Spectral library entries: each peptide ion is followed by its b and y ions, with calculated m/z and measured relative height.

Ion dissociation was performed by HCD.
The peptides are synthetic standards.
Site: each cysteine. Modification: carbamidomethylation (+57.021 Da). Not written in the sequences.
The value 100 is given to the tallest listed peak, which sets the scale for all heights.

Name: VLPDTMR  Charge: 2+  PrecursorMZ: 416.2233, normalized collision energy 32
m/z 175.1190 intensidad 27 y1
m/z 213.1598 intensidad 11 b2
m/z 306.1594 intensidad 3 y2
m/z 310.1471 intensidad 46 y5++
m/z 407.2071 intensidad 54 y3
m/z 522.2341 intensidad 48 y4
m/z 619.2868 intensidad 100 y5
m/z 732.3709 intensidad 2 y6

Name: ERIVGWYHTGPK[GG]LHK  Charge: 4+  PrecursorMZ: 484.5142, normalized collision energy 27
m/z 142.5895 intensidad 4 y2++
m/z 147.1128 intensidad 53 y1
m/z 284.1717 intensidad 29 y2
m/z 286.1510 intensidad 24 b2
m/z 344.5297 intensidad 40 y8+++
m/z 368.7269 intensidad 14 y5++
m/z 397.2558 intensidad 22 y3
m/z 398.8841 intensidad 20 y9+++
m/z 399.2350 intensidad 93 b3
m/z 447.7614 intensidad 40 y7++
m/z 460.9106 intensidad 13 y10+++
m/z 479.9177 intensidad 15 y11+++
m/z 498.3035 intensidad 29 b4
m/z 513.6003 intensidad 9 b12+++
m/z 516.2909 intensidad 100 y8++
m/z 521.2668 intensidad 25 b8++
m/z 551.2950 intensidad 9 b13+++
m/z 555.3250 intensidad 81 b5
m/z 571.7907 intensidad 18 b9++
m/z 596.9813 intensidad 39 b14+++
m/z 597.8226 intensidad 75 y9++
m/z 600.3015 intensidad 18 b10++
m/z 648.8278 intensidad 16 b11++
m/z 690.8622 intensidad 37 y10++
m/z 719.3729 intensidad 73 y11++
m/z 736.4464 intensidad 12 y5
m/z 741.4042 intensidad 86 b6
m/z 769.8968 intensidad 11 b12++
m/z 793.4679 intensidad 21 y6
m/z 826.4388 intensidad 9 b13++
m/z 894.5156 intensidad 18 y7
m/z 904.4676 intensidad 46 b7

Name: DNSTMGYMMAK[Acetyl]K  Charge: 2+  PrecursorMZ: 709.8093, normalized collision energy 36
m/z 147.1128 intensidad 24 y1
m/z 230.0771 intensidad 81 b2
m/z 317.1092 intensidad 10 b3
m/z 317.2183 intensidad 100 y2
m/z 388.2554 intensidad 67 y3
m/z 519.2960 intensidad 58 y4
m/z 650.3364 intensidad 44 y5
m/z 813.3997 intensidad 19 y6
m/z 870.4212 intensidad 77 y7
m/z 1001.4617 intensidad 30 y8
m/z 1102.5094 intensidad 12 y9
m/z 1189.5414 intensidad 4 y10

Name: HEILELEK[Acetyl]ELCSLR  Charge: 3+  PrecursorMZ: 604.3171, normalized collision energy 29
m/z 175.1190 intensidad 12 y1
m/z 267.1088 intensidad 16 b2
m/z 268.1365 intensidad 6 y4++
m/z 288.2030 intensidad 8 y2
m/z 311.6634 intensidad 1 b5++
m/z 324.6785 intensidad 7 y5++
m/z 375.2350 intensidad 35 y3
m/z 380.1928 intensidad 19 b3
m/z 474.2526 intensidad 29 y7++
m/z 493.2769 intensidad 25 b4
m/z 517.7795 intensidad 12 b8++
m/z 535.2657 intensidad 80 y4
m/z 582.3008 intensidad 7 b9++
m/z 595.3159 intensidad 4 y9++
m/z 622.3195 intensidad 75 b5
m/z 648.3497 intensidad 92 y5
m/z 735.4036 intensidad 53 b6
m/z 777.3923 intensidad 100 y6
m/z 864.4462 intensidad 50 b7
m/z 947.4979 intensidad 52 y7
m/z 1034.5516 intensidad 14 b8
m/z 1076.5405 intensidad 15 y8
m/z 1163.5942 intensidad 20 b9
m/z 1189.6245 intensidad 1 y9
m/z 1276.6783 intensidad 3 b10

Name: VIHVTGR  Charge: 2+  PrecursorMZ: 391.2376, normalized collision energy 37
m/z 175.1190 intensidad 31 y1
m/z 232.1404 intensidad 9 y2
m/z 285.1613 intensidad 61 y5++
m/z 333.1881 intensidad 55 y3
m/z 350.2187 intensidad 12 b3
m/z 432.2565 intensidad 100 y4
m/z 569.3154 intensidad 52 y5

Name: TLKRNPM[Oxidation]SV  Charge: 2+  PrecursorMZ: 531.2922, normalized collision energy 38
m/z 118.0863 intensidad 17 y1
m/z 205.1183 intensidad 50 y2
m/z 215.1390 intensidad 44 b2
m/z 307.1927 intensidad 15 b5++
m/z 352.1537 intensidad 6 y3
m/z 355.7190 intensidad 8 b6++
m/z 424.2263 intensidad 29 y7++
m/z 429.2367 intensidad 12 b7++
m/z 449.2065 intensidad 19 y4
m/z 472.7527 intensidad 12 b8++
m/z 480.7684 intensidad 12 y8++
m/z 613.3780 intensidad 75 b5
m/z 710.4308 intensidad 15 b6
m/z 719.3505 intensidad 42 y6
m/z 847.4454 intensidad 100 y7
m/z 857.4662 intensidad 10 b7

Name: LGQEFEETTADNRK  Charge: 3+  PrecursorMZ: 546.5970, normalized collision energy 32
m/z 147.1128 intensidad 4 y1
m/z 171.1128 intensidad 26 b2
m/z 209.1321 intensidad 6 y3++
m/z 266.6455 intensidad 2 y4++
m/z 299.1714 intensidad 13 b3
m/z 302.1641 intensidad 5 y5++
m/z 303.2139 intensidad 3 y2
m/z 352.6879 intensidad 11 y6++
m/z 403.2118 intensidad 13 y7++
m/z 417.2568 intensidad 46 y3
m/z 428.2140 intensidad 6 b4
m/z 467.7331 intensidad 17 y8++
m/z 532.2838 intensidad 38 y4
m/z 575.2824 intensidad 3 b5
m/z 603.3209 intensidad 48 y5
m/z 605.7886 intensidad 54 y10++
m/z 670.3099 intensidad 43 y11++
m/z 704.3686 intensidad 52 y6
m/z 734.3392 intensidad 13 y12++
m/z 762.8499 intensidad 100 y13++
m/z 805.4163 intensidad 48 y7
m/z 833.3676 intensidad 2 b7
m/z 934.4589 intensidad 36 y8
m/z 1063.5015 intensidad 26 y9
m/z 1210.5698 intensidad 15 y10
m/z 1339.6124 intensidad 7 y11

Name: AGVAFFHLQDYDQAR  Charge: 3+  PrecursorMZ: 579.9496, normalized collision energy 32
m/z 129.0659 intensidad 15 b2
m/z 175.1190 intensidad 15 y1
m/z 228.1343 intensidad 47 b3
m/z 246.1561 intensidad 5 y2
m/z 299.1714 intensidad 9 b4
m/z 374.2146 intensidad 38 y3
m/z 489.2416 intensidad 14 y4
m/z 573.2703 intensidad 83 y9++
m/z 646.8046 intensidad 40 y10++
m/z 652.3049 intensidad 33 y5
m/z 720.3387 intensidad 43 y11++
m/z 730.3671 intensidad 1 b7
m/z 746.8464 intensidad 3 b13++
m/z 755.8573 intensidad 100 y12++
m/z 767.3318 intensidad 34 y6
m/z 805.3915 intensidad 10 y13++
m/z 833.9023 intensidad 21 y14++
m/z 843.4512 intensidad 1 b8
m/z 895.3904 intensidad 60 y7
m/z 1008.4745 intensidad 64 y8
m/z 1145.5334 intensidad 24 y9
m/z 1292.6018 intensidad 5 y10